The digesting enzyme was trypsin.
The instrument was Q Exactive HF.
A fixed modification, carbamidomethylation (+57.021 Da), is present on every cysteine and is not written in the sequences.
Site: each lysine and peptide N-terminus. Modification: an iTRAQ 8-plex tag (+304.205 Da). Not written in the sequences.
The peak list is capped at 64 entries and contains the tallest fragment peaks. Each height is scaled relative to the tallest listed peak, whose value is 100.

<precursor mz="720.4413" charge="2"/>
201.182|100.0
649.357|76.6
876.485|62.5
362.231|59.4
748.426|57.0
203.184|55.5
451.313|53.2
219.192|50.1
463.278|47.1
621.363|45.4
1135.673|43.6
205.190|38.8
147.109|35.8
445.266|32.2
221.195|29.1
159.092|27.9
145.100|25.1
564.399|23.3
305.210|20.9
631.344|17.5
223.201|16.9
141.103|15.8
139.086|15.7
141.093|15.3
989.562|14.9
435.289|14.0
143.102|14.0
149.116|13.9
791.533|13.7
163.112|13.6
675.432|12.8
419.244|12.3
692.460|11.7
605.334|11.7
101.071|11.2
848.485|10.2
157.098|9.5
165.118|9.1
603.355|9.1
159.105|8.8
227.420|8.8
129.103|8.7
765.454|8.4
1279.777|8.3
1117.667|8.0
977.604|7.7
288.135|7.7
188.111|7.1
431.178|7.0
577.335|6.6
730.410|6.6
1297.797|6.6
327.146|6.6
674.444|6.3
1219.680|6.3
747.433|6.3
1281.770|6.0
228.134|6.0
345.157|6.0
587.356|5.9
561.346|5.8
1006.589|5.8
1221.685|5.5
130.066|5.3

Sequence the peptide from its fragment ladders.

From precursor m/z 720.4413 and charge 2+, the neutral mass comes to 1438.868 Da.

y ladder (C-terminus first), start = water + proton (19.018):
y1 451.313: +432.295 = K(+304.21)
y2 564.399: +113.086 = L/I
y3 692.460: +128.061 = Q
y4 791.533: +99.073 = V
y5 977.604: +186.071 = W
From the end of the y ladder to the whole peptide (MH+): 462.27 = a gap (could be A + S, or G + T, after taking off the terminal +304.21, in either order)

b ladder, read from the N-terminal end, beginning with a proton (1.007):
b1 362.231: +361.224 = G with the terminal +304.21
b2 463.278: +101.047 = T
b3 649.357: +186.079 = W
b4 748.426: +99.069 = V
b5 876.485: +128.059 = Q
b6 989.562: +113.077 = L/I
How far from the last b ion to MH+ minus water? 432.30 = K(+304.21)

The match is GTWVQLK (calculated mass 1438.876 Da). The steps do not tell L from I, so the letters chosen there are not shown by the ladders.

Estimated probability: 99%
Peak identities: {"b3": 649.357, "b5": 876.485, "b1": 362.231, "b4": 748.426, "y1": 451.313, "b2": 463.278, "a3": 621.363, "b2-18": 445.266, "imm. W": 159.092, "y2": 564.399, "whole tag": 305.210, "b3-18": 631.344, "b6": 989.562, "a2": 435.289, "y4": 791.533, "y3-17": 675.432, "y3": 692.460, "imm. Q": 101.071, "a5": 848.485, "y5": 977.604, "internal-TW": 288.135, "b4-18": 730.410, "y3-18": 674.444, "internal-VQ": 228.134}